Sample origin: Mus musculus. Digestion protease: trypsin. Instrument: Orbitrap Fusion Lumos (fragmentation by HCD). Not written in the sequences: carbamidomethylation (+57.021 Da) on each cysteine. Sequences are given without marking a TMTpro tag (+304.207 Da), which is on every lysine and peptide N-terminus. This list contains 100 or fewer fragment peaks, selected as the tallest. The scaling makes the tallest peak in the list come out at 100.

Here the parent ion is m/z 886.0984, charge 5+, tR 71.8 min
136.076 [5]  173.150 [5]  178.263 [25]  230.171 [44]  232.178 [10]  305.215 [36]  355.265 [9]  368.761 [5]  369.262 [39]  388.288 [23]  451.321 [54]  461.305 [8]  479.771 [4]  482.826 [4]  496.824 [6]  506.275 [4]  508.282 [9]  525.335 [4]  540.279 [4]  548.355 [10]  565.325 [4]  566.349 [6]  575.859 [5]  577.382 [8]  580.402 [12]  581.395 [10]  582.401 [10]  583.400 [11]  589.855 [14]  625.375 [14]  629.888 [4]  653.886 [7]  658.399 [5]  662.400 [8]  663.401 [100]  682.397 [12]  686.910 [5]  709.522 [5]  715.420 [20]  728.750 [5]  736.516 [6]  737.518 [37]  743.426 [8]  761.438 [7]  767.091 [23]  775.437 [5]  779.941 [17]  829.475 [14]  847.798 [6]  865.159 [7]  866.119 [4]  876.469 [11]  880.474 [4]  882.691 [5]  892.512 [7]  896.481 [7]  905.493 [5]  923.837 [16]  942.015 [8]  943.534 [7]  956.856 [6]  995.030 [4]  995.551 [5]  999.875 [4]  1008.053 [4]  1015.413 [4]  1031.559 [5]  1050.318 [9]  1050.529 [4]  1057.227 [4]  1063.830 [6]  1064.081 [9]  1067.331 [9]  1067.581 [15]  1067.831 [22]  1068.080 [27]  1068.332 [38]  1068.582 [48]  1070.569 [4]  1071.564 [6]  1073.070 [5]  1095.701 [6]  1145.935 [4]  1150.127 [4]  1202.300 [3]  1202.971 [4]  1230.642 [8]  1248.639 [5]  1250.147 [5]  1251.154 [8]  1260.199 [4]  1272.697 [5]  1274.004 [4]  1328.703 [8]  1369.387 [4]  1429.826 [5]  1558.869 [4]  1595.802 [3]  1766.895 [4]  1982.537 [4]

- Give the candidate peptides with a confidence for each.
  KPSAGEAGGWSDKDLEDIVEGGGYKPDK, 90%

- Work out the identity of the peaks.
  451.32 (y1), 566.35 (y2), 663.40 (y3), 1095.70 (y4), 548.36 (y4 2+), 629.89 (y5 2+), 658.40 (y6 2+), 686.91 (y7 2+), 1429.83 (y8), 715.42 (y8 2+), 1558.87 (y9), 779.94 (y9 2+), 829.48 (y10 2+), 943.53 (y12 2+), 1008.05 (y13 2+), 892.51 (y16 3+), 1230.64 (y27 3+), 737.52 (b1), 369.26 (b1 2+), 461.31 (b3 2+), 496.82 (b4 2+), 525.34 (b5 2+), 589.86 (b6 2+), 625.38 (b7 2+), 653.89 (b8 2+), 682.40 (b9 2+), 775.44 (b10 2+), 876.47 (b12 2+), 728.75 (b13 3+), 1150.13 (b14 2+), 767.09 (b14 3+), 847.80 (b16 3+), 1328.70 (b17 2+), 923.84 (b18 3+), 956.86 (b19 3+), 999.88 (b20 3+), 709.52 (a1), 882.69 (precursor-NH3 5+), 136.08 (immonium Y), 305.22 (whole tag)

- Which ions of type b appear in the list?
  b1, b3, b4, b5, b6, b7, b8, b9, b10, b12, b13, b14, b16, b17, b18, b19 and b20.

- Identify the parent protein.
  CD99 antigen-like protein 2 (Cd99l2, Q8BIF0), residues 112 to 139.

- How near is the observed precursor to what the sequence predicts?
  Against the calculated m/z of 886.0900, the error is +9.5 ppm.

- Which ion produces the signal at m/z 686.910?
  At m/z 686.910 the ion is y7 2+, which denotes the last 7 residues (GGYKPDK), charge 2+.